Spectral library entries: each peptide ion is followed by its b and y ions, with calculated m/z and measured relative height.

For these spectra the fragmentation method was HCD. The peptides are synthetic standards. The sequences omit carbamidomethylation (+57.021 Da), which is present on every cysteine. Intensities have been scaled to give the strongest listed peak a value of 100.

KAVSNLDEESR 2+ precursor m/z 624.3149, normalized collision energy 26
175.12 6 y1
200.14 22 b2
262.15 57 y2
299.21 32 b3
386.24 11 b4
391.19 12 y3
500.28 6 b5
520.24 40 y4
524.75 4 y9++
560.27 3 y10++
613.37 11 b6
635.26 40 y5
728.39 31 b7
748.35 23 y6
857.44 9 b8
862.39 32 y7
949.42 100 y8
986.48 36 b9
1048.49 84 y9
1073.51 4 b10
1119.53 89 y10

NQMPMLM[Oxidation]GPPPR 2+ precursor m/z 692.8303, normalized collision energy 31
175.12 18 y1
243.11 78 b2
374.15 25 b3
506.26 17 y9++
523.30 8 y5
635.81 21 y11++
670.33 8 y6
783.42 5 y7
1011.51 100 y9
1142.55 22 y10

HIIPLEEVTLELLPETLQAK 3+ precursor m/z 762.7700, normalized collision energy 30
364.23 12 b3
393.72 15 y7++
466.27 11 b8++
786.44 100 y7
832.46 16 b7
899.52 16 y8
931.52 21 b8
1012.60 13 y9
1032.57 16 b9
1141.65 11 y10
1274.70 17 b11

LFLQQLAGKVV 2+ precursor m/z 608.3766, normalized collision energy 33
118.09 19 y1
217.15 21 y2
261.16 100 b2
345.25 13 y3
374.24 17 b3
402.27 38 y4
473.31 38 y5
478.30 4 y9++
502.30 9 b4
586.39 23 y6
630.36 11 b5
714.45 23 y7
743.45 8 b6
814.48 5 b7
842.51 22 y8
955.59 35 y9
1102.66 8 y10

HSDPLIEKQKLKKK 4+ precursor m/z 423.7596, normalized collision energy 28
147.11 8 y1
219.09 1 b4++
225.10 6 b2
258.70 3 y4++
275.21 6 y2
275.63 2 b5++
300.88 2 y7+++
322.74 1 y5++
332.18 1 b6++
340.13 59 b3
343.90 2 y8+++
381.59 12 y9+++
386.77 2 y6++
403.30 4 y3
430.58 2 b11+++
437.18 72 b4
450.82 20 y7++
451.64 50 y11+++
473.28 1 b12+++
489.98 1 y12+++
515.34 60 y8++
515.98 8 b13+++
516.39 1 y4
518.99 3 y13+++
550.26 52 b5
571.88 100 y9++
588.82 1 b10++
628.43 7 y10++
644.48 3 y5
645.36 1 b11++
663.35 4 b6
676.95 4 y11++
709.41 1 b12++
772.54 3 y6
792.39 1 b7
900.64 2 y7
1029.68 1 y8

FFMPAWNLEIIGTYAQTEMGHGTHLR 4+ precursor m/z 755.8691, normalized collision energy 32
175.12 18 y1
288.20 7 y2
295.14 68 b2
425.26 8 y3
426.18 8 b3
526.31 8 y4
569.77 6 y10++
583.33 30 y5
594.27 9 b5
633.80 11 y11++
669.32 40 y12++
720.39 17 y6
750.85 33 y13++
777.41 26 y7
780.35 10 b6
801.38 25 y14++
829.89 100 y15++
886.43 54 y16++
894.40 15 b7
908.45 30 y8
909.44 16 y24+++
942.97 26 y17++
1007.48 19 b8
1007.49 19 y18++
1037.49 23 y9
1136.52 13 b9
1138.54 37 y10
1249.61 11 b10
1266.60 15 y11
1337.64 13 y12
1500.70 5 y13
1658.77 6 y15